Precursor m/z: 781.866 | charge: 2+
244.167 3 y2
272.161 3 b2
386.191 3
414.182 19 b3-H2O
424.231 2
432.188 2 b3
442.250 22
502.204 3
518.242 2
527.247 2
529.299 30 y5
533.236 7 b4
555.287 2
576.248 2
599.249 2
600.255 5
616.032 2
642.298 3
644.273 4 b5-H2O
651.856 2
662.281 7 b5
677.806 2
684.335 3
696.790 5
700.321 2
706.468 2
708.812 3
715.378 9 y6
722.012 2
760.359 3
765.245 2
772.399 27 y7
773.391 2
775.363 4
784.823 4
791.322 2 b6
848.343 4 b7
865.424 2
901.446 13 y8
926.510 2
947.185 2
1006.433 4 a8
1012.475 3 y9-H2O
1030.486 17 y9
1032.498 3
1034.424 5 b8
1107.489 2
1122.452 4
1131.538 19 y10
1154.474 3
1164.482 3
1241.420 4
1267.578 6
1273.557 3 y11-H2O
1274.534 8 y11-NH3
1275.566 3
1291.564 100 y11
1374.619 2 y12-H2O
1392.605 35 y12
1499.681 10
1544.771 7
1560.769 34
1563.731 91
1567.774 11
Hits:
* (+57.02)-ITC(+57.02)TEEGWSPTPK	moderate, 75%
Neutral mass: 1561.717 Da

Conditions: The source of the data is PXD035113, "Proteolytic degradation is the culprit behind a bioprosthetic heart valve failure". Sample from Homo sapiens. Proteins were subjected to digestion with trypsin. Data were collected on maXis.